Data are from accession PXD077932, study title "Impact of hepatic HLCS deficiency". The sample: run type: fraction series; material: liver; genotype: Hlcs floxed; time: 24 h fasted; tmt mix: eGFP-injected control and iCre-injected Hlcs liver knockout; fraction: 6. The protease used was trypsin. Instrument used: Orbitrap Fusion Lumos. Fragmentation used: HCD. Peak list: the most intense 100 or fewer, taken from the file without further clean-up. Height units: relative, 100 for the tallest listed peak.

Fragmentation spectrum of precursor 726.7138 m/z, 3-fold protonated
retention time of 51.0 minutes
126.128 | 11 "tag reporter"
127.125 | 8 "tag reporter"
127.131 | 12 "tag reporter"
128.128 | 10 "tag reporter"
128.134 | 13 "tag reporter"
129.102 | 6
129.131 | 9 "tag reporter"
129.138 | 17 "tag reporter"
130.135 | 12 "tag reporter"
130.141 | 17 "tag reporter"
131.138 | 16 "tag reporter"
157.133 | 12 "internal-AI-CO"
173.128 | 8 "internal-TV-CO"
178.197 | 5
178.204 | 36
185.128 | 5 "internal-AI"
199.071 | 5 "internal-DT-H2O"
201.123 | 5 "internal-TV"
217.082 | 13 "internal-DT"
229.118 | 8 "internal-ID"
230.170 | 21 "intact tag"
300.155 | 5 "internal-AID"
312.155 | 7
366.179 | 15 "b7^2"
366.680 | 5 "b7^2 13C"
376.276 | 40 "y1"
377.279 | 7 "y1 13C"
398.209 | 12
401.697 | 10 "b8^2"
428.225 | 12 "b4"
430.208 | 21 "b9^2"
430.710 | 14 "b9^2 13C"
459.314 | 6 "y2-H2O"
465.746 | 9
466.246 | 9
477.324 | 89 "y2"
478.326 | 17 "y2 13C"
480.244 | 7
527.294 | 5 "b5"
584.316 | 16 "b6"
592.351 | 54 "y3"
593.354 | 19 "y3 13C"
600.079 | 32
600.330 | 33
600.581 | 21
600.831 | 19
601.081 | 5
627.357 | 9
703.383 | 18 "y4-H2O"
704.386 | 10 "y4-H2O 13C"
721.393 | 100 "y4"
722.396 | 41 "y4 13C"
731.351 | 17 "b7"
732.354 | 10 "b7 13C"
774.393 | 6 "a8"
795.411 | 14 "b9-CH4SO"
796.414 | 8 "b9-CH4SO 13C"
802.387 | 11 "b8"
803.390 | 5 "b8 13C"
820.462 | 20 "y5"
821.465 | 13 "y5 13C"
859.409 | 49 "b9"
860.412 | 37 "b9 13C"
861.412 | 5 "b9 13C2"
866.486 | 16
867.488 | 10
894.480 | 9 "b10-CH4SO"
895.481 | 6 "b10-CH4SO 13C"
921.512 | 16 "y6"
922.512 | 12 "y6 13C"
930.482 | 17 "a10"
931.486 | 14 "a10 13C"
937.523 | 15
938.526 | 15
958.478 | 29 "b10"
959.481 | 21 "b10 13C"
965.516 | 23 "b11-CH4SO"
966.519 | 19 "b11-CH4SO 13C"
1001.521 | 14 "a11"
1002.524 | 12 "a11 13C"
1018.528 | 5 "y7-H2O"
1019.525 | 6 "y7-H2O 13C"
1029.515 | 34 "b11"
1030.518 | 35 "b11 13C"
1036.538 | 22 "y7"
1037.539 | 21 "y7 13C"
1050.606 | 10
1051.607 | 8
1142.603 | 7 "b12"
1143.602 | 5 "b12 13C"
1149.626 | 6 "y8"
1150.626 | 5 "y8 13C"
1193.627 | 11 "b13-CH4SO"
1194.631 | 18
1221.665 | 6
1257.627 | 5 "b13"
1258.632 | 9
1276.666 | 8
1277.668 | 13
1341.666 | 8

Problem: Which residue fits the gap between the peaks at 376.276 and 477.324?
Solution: The observed gap, 101.048, agrees with the residue mass of threonine (T), 101.048.

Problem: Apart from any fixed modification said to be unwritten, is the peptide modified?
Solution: Yes. Modification list: oxidation on M7 and a TMT 6/10/11-plex tag on K19.

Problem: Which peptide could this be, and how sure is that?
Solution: VRGDVGM[+15.9949]AGVAIDTVEDTK[+229.1629] (secure)